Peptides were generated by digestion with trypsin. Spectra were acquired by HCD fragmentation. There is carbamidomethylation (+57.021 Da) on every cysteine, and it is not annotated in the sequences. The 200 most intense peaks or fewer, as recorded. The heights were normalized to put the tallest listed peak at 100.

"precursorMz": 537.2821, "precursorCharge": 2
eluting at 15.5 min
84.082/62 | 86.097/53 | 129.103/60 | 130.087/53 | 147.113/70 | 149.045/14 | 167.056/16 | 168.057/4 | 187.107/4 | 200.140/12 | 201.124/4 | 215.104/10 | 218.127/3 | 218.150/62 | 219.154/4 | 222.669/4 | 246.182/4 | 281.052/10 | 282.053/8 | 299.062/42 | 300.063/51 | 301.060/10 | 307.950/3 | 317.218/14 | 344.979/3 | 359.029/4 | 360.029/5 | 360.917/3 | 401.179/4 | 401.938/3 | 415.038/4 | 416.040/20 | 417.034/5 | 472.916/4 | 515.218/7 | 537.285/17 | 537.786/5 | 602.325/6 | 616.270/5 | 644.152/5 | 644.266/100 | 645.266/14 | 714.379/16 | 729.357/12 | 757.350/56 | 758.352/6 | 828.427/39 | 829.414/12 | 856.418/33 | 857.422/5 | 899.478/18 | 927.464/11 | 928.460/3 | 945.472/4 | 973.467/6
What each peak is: 644.27 [b5]; 147.11 [y1]; 84.08 [Imm-K-NH3]; 218.15 [y2]; 129.10 [y1-H2O]; 757.35 [b6]; 130.09 [y1-NH3]; 86.10 [Imm-L/I]; 828.43 [a7]; 856.42 [b7]; 537.29 [precursor²⁺]; 645.27 [b5+i]; 317.22 [y3]; 729.36 [a6]; 200.14 [y2-H2O]; 927.46 [b8]; 515.22 [b4]; 758.35 [b6+i]; 537.79 [precursor²⁺+i]; 857.42 [b7+i]; 616.27 [a5]; 219.15 [y2+i]; 201.12 [y2-NH3]; 401.18 [b3]; 928.46 [b8+i]
Peptide: [Formyl]-TRDNEIVAK (low); T[Formyl]RDNEIVAK (very low)
The site of the modification is ambiguous.
Measured neutral mass: 1072.550 Da